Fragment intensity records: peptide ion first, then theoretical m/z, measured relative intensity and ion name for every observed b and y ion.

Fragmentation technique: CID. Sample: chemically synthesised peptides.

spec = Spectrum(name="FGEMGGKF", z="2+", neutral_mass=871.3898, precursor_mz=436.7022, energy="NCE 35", peaks=[(166.086, 30, "y1+"), (205.097, 51, "b2+"), (294.181, 6, "y2+"), (334.140, 63, "b3+"), (351.203, 13, "y3+"), (354.163, 3, "b7++"), (363.168, 3, "y7++"), (408.224, 100, "y4+"), (465.180, 28, "b4+"), (522.202, 6, "b5+"), (539.265, 83, "y5+"), (579.223, 6, "b6+"), (668.307, 48, "y6+"), (707.318, 51, "b7+"), (725.329, 46, "y7+")])

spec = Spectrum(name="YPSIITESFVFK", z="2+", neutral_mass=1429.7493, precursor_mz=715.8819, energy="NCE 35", peaks=[(261.123, 22, "b2+"), (294.181, 15, "y2+"), (348.155, 20, "b3+"), (393.250, 11, "y3+"), (429.224, 4, "y7++"), (461.239, 22, "b4+"), (485.766, 4, "y8++"), (540.318, 17, "y4+"), (542.308, 7, "y9++"), (574.324, 35, "b5+"), (585.824, 26, "y10++"), (627.350, 26, "y5+"), (634.350, 13, "y11++"), (675.371, 30, "b6+"), (756.393, 28, "y6+"), (804.414, 9, "b7+"), (857.440, 98, "y7+"), (891.446, 9, "b8+"), (970.524, 100, "y8+"), (1038.514, 7, "b9+"), (1083.609, 24, "y9+"), (1137.583, 15, "b10+"), (1170.641, 70, "y10+"), (1267.693, 4, "y11+"), (1284.651, 11, "b11+")])

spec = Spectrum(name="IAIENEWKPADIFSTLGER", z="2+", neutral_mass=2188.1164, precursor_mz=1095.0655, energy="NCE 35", peaks=[(541.298, 3, "b5+"), (575.315, 1, "y5+"), (662.347, 4, "y6+"), (670.341, 4, "b6+"), (809.415, 7, "y7+"), (856.420, 8, "b7+"), (881.942, 8, "y15++"), (922.499, 24, "y8+"), (946.463, 4, "y16++"), (984.515, 4, "b8+"), (1003.005, 6, "y17++"), (1037.526, 5, "y9+"), (1038.523, 4, "y18++"), (1108.563, 1, "y10+"), (1152.605, 5, "b10+"), (1205.616, 100, "y11+"), (1267.632, 9, "b11+"), (1333.711, 20, "y12+"), (1380.716, 1, "b12+"), (1519.790, 13, "y13+"), (1648.833, 2, "y14+"), (1762.876, 1, "y15+")])

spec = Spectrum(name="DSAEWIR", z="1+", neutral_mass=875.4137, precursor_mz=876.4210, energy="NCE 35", peaks=[(288.203, 1, "y2+"), (403.146, 2, "b4+"), (474.282, 17, "y3+"), (589.225, 5, "b5+"), (603.325, 1, "y4+"), (674.362, 3, "y5+"), (702.309, 2, "b6+"), (761.394, 100, "y6+")])

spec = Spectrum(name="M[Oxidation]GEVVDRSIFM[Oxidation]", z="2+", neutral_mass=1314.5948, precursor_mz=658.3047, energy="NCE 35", peaks=[(205.064, 6, "b2+"), (313.122, 54, "y2+"), (334.107, 20, "b3+"), (335.173, 2, "y5++"), (426.206, 5, "y3+"), (433.175, 17, "b4+"), (502.247, 2, "b9++"), (513.238, 5, "y4+"), (532.244, 14, "b5+"), (556.276, 1, "y9++"), (575.782, 8, "b10++"), (584.787, 1, "y10++"), (647.271, 3, "b6+"), (669.339, 10, "y5+"), (784.366, 46, "y6+"), (803.372, 8, "b7+"), (883.434, 56, "y7+"), (890.404, 8, "b8+"), (982.503, 37, "y8+"), (1003.488, 100, "b9+"), (1111.545, 3, "y9+"), (1150.556, 47, "b10+"), (1168.567, 1, "y10+")])

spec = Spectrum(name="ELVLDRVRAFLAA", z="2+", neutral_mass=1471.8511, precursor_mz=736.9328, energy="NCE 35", peaks=[(243.134, 4, "b2+"), (324.695, 3, "y6++"), (342.202, 3, "b3+"), (363.711, 1, "b6++"), (452.280, 100, "y8++"), (455.286, 1, "b4+"), (491.296, 10, "b8++"), (509.793, 5, "y9++"), (526.814, 4, "b9++"), (566.335, 3, "y10++"), (570.313, 4, "b5+"), (600.348, 7, "b10++"), (615.870, 5, "y11++"), (648.383, 13, "y6+"), (656.890, 18, "b11++"), (672.411, 42, "y12++"), (692.409, 34, "b12++"), (726.414, 4, "b6+"), (747.451, 9, "y7+"), (825.483, 3, "b7+"), (903.552, 7, "y8+"), (981.584, 2, "b8+"), (1018.579, 4, "y9+")])